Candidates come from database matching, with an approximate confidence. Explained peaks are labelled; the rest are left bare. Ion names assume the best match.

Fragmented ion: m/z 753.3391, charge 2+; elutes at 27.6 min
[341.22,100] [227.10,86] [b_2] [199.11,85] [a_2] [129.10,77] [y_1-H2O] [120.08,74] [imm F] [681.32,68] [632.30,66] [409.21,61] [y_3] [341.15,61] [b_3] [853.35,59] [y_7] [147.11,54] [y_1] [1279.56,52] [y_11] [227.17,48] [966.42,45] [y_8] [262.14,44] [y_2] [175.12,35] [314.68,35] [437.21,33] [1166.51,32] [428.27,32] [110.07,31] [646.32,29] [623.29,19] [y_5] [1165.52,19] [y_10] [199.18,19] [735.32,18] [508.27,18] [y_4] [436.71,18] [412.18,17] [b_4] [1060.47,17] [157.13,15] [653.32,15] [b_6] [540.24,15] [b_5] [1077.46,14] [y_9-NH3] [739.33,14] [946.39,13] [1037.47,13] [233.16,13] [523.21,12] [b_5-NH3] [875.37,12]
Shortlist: {"PENAQIDDDVFDK": 0.99}
Mods: none
Monoisotopic mass: 1504.6682 Da
Precursor mass error: -3.0 ppm
Taxon: Homo sapiens
Neutral mass: 1504.664 Da

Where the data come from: Sample from Homo sapiens. Recorded for this sample: run type: fraction series; strain: MHCC97H; material: cells; health: hepatocellular carcinoma; method: Q Exactive, data-dependent LC-MS/MS; fraction: fraction 15. Fragmentation used: HCD.